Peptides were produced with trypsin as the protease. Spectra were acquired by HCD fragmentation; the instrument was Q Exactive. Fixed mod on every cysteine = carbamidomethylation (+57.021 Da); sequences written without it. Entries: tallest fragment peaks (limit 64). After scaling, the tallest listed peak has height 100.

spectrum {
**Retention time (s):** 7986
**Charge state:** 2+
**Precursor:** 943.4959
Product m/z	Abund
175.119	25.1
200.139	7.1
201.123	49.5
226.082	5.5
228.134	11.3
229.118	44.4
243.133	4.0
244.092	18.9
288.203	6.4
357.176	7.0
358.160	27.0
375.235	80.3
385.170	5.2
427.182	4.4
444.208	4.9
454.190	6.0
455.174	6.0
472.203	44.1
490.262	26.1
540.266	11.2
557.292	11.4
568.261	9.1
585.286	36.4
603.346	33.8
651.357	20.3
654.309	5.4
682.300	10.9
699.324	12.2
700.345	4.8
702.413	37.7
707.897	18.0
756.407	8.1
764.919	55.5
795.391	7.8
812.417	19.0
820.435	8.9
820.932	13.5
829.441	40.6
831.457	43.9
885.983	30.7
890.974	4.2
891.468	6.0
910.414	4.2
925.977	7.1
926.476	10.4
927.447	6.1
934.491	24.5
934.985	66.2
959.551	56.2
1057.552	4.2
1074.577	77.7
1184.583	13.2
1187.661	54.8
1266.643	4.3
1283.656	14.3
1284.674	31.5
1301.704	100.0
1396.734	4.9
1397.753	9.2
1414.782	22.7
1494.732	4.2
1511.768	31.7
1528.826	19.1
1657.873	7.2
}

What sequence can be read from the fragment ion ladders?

The neutral mass calculated from the precursor m/z 943.4959 and charge 2+ is 1884.977 Da.

y ladder as read from the C-terminus, with water plus a proton (19.018) as the base:
y1 175.119: +156.101 = R
y2 288.203: +113.084 = L/I
y3 375.235: +87.032 = S
y4 490.262: +115.027 = D
y5 603.346: +113.084 = L/I
y6 702.413: +99.067 = V
y7 831.457: +129.044 = E
y8 959.551: +128.094 = K
y9 1074.577: +115.026 = D
y10 1187.661: +113.084 = L/I
y11 1301.704: +114.043 = N
y12 1414.782: +113.078 = L/I
y13 1528.826: +114.044 = N
y14 1657.873: +129.047 = E
Final y -> MH+: 228.11 = a mass that would fit D + L/I, or E + V, or M + P

b-ion ladder, read starting at the N-terminus, from a single proton (1.007):
b2 229.118: +228.111 = a mass that would fit D + L/I, or E + V, or M + P
b3 358.160: +129.042 = E
b4 472.203: +114.043 = N
b5 585.286: +113.083 = L/I
b6 699.324: +114.038 = N
b7 812.417: +113.093 = L/I
b8 927.447: +115.030 = D
b10 1184.583: +257.136 = a mass that would fit A + W, or E + K, or R + T
b11 1283.656: +99.073 = V
b12 1396.734: +113.078 = L/I
b13 1511.768: +115.034 = D
Interval from the last b ion to the full peptide (MH+ less H2O): 356.21 = a gap (residues unknown)

The steps fix {228.111}ENLNLDKEVLDSLR, where a mass stands for residues that they leave open. Any L could be I.

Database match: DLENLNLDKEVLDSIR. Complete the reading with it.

The gap of 228.111 is DL, calculated 228.111.
Calculated mass 1884.979 Da; observed 1884.977 Da.

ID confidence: 99%
Fragment assignments: {"y1": 175.119, "y2": 288.203, "y3": 375.235, "y4": 490.262, "y5": 603.346, "y6": 702.413, "y7": 831.457, "y8": 959.551, "y9": 1074.577, "y10": 1187.661, "y11": 1301.704, "y11^2+": 651.357, "y12": 1414.782, "y12^2+": 707.897, "y13": 1528.826, "y13^2+": 764.919, "y14": 1657.873, "y14^2+": 829.441, "y15^2+": 885.983, "b2": 229.118, "b3": 358.160, "b4": 472.203, "b5": 585.286, "b6": 699.324, "b7": 812.417, "b8": 927.447, "b10": 1184.583, "b11": 1283.656, "b12": 1396.734, "b13": 1511.768, "y9-NH3": 1057.552, "y11-NH3": 1284.674, "y12-NH3": 1397.753, "y13-NH3^2+": 756.407, "y14-H2O^2+": 820.435, "y14-NH3^2+": 820.932, "b4-H2O": 454.190, "b4-NH3": 455.174, "b5-NH3": 568.261, "b6-NH3": 682.300, "b7-NH3": 795.391, "b8-NH3": 910.414, "b13-NH3": 1494.732, "a2": 201.123, "a4": 444.208, "a5": 557.292, "p-H2O^2+": 934.491, "p-NH3^2+": 934.985, "internal-NL-CO": 200.139, "internal-EN-H2O": 226.082, "internal-NL": 228.134, "internal-LE": 243.133, "internal-EN": 244.092, "internal-LEN": 357.176}